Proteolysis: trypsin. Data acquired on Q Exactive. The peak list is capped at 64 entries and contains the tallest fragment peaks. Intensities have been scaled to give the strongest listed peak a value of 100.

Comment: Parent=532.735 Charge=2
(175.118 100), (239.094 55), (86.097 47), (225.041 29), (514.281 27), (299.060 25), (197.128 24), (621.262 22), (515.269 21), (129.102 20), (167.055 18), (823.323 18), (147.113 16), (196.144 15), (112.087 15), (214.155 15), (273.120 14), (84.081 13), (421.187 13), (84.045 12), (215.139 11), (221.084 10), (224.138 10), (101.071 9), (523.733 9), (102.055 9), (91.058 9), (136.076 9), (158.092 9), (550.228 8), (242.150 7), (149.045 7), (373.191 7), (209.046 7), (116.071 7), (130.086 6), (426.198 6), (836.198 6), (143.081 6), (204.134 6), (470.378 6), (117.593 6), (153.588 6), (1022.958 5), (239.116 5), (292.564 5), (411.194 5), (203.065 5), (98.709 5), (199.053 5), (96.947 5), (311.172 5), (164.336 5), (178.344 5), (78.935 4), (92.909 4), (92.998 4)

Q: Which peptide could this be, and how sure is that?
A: QLSDAEMDR (high)

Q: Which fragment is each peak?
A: 84.045 E-H2O immonium | 86.097 L/I immonium | 101.071 a1 | 102.055 E immonium | 112.087 R-NH3 immonium | 158.092 y1-NH3 | 175.118 y1 | 214.155 a2 | 224.138 b2-H2O | 242.150 b2 | 273.120 y2-NH3 | 311.172 b3-H2O | 421.187 y3 | 426.198 b4-H2O | 523.733 parent-H2O(2+) | 550.228 y4 | 621.262 y5 | 823.323 y7